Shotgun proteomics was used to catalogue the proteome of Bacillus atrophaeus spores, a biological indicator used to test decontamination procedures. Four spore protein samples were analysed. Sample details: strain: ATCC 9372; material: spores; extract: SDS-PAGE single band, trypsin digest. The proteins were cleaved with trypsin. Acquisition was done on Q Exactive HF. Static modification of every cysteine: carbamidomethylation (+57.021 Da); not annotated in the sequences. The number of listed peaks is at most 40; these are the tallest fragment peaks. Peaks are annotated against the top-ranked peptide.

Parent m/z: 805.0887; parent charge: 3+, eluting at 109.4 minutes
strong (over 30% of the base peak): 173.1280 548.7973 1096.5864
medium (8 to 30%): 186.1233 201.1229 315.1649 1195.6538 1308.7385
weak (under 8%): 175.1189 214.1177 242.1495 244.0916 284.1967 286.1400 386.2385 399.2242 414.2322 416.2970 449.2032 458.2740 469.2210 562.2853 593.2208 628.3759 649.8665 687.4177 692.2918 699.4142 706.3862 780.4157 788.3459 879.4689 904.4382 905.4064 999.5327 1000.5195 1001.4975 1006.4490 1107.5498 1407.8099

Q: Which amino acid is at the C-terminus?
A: Arginine, symbol R.

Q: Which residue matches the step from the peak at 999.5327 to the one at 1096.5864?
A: The match is proline (P): gap 97.0537, residue mass 97.0528.

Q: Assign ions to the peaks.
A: y1 at 175.1189; y3 at 416.2970; y5 at 628.3759; y6 at 699.4142; y9 at 999.5327; y10 at 1096.5864; y10++ at 548.7973; y11 at 1195.6538; y12 at 1308.7385; y13 at 1407.8099; y18++ at 1000.5195; b2 at 201.1229; b3 at 315.1649; b4 at 414.2322; b9 at 1006.4490; a2 at 173.1280; a4 at 386.2385; NV-CO internal at 186.1233; NV internal at 214.1177; NE internal at 244.0916; AVL internal at 284.1967; DAV internal at 286.1400; DAVL internal at 399.2242; YDAV internal at 449.2032; PGGWA internal at 469.2210

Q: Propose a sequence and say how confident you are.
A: SINVNEYDAVLVPGGWAPDKLR
Reliability: secure
Alternatives: none in contention